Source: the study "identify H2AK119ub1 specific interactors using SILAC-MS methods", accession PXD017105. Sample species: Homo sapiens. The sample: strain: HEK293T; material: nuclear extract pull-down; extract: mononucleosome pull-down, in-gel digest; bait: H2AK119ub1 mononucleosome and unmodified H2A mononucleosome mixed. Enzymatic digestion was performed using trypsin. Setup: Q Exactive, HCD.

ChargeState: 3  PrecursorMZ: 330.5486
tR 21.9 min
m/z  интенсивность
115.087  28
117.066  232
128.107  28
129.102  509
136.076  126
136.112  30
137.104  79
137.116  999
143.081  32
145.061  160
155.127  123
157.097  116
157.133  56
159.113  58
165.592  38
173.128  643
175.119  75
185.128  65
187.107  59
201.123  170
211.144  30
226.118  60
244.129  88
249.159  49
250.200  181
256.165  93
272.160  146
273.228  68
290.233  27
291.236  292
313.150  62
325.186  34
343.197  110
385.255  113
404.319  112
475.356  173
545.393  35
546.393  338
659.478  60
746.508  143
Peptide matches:
#1 SGVSLAALK(+8)K(+8), probability 0.99
Molecular formula: C31[13C]12H80N8[15N]4O13; Intensity explained: 55%; Neutral mass: 988.624 Da
Labelled peaks: a2 at 117.066; y1-H2O at 137.116; b2 at 145.061; y1 at 155.127; b3-H2O at 226.118; b3 at 244.129; LAA internal at 256.165; SLA internal at 272.160; y2 at 291.236; b4-H2O at 313.150; SLAA internal at 343.197; y3 at 404.319; y4 at 475.356; y5 at 546.393; y6 at 659.478; y7 at 746.508